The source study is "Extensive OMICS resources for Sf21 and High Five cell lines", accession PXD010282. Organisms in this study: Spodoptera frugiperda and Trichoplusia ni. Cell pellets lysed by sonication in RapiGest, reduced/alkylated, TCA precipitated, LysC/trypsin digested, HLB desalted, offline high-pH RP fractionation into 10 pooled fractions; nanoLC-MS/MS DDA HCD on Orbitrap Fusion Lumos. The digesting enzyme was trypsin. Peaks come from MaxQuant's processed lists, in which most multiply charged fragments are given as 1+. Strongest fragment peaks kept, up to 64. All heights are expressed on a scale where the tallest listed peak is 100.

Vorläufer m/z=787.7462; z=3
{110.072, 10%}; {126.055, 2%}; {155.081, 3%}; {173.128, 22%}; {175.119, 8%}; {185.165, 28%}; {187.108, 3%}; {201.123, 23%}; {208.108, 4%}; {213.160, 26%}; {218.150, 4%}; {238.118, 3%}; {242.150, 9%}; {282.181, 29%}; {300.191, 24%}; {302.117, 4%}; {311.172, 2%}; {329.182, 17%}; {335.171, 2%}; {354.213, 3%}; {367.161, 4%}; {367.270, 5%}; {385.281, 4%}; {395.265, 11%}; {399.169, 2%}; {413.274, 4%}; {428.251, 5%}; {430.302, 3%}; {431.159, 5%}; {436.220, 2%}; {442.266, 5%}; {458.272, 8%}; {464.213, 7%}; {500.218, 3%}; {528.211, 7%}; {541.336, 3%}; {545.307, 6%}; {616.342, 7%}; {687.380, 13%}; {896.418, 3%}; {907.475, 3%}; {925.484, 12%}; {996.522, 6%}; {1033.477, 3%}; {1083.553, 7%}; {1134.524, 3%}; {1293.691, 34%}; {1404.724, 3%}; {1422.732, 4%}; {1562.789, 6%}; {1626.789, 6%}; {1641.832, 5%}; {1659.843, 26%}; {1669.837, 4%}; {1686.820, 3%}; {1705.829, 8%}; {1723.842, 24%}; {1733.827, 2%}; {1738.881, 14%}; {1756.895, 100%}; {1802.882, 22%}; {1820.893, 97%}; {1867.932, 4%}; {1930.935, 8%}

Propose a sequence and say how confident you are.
{"IVSLQPPGM[+15.9949]EPLSAHTAASPVSR": "99%"}

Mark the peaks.
1756.90 (y18-64); 1820.89 (y18); 1293.69 (y13); 282.18 (b3-18); 185.17 (a2); 213.16 (b2); 1659.84 (y17-64); 300.19 (b3); 1723.84 (y17); 201.12 (int SL); 173.13 (int SL-28); 1802.88 (y18-18); 329.18 (int SLQ); 687.38 (y7); 925.48 (y9); 395.27 (b4-18); 110.07 (imm H); 242.15 (int LQ); 458.27 (y4); 1930.94 (y19-18); 175.12 (y1); 1705.83 (y17-18); 616.34 (y6); 1083.55 (y11); 528.21 (int PPGM[+15.9949]E); 545.31 (y5); 1562.79 (y16-64); 1626.79 (y16); 996.52 (y10); 428.25 (int VSLQ); 431.16 (int PGM[+15.9949]E); 1422.73 (y14); 413.27 (b4); 302.12 (int PGM[+15.9949]); 385.28 (a4); 187.11 (int VS); 1404.72 (y14-18); 541.34 (b5); 155.08 (int PG); 907.48 (y9-18); 399.17 (int PPGM[+15.9949]); 311.17 (int SLQ-18)

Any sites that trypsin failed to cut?
The peptide contains none.

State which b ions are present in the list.
b2, b3, b4 and b5.

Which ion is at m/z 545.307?
m/z 545.307 is y5: the last 5 residues (SPVSR), charge 1+.